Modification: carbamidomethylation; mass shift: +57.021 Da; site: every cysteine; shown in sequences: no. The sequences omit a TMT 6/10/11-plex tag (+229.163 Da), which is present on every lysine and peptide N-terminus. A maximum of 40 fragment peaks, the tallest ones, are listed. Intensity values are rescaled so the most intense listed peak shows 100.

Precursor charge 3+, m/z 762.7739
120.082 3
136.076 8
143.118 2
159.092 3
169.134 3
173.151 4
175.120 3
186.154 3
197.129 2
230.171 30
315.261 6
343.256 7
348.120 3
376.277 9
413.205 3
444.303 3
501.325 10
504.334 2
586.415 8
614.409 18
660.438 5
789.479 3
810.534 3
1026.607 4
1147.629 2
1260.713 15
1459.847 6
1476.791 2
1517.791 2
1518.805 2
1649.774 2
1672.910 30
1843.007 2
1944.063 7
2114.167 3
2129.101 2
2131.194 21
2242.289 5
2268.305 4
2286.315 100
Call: LTGIPVTDLTQEERQK (confident, 99%)
Elemental formula: C94[13C]8H174N24[15N]2O32
Calculated mass: 2285.2997 Da
Mass error: +0.1 ppm
Share of listed intensity explained: 77%
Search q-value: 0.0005
Source protein: ATP-dependent Clp protease ATP-binding subunit (clpC2, Q0K1F3)
Protein positions: 570-585
Taxon: Cupriavidus necator
Measured neutral mass: 2285.300 Da
Matched peaks: 230.17 cleaved tag, 315.26 a1, 343.26 b1, 376.28 y1, 413.21 internal-PVTD, 444.30 b2, 501.33 b3, 504.33 y2, 586.42 a4, 614.41 b4, 660.44 y3, 789.48 y4, 810.53 b6, 1026.61 b8, 1147.63 y7, 1260.71 y8, 1476.79 y10, 1672.91 y12, 1843.01 y14, 1944.06 y15, 2286.32 parent

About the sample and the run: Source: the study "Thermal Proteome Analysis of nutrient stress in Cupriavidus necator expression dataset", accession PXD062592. The analysed material came from Cupriavidus necator H16. The proteins were cleaved with trypsin. Mass spectrometer used: Q Exactive. The software merged each recognised isotope cluster into one peak at charge 1.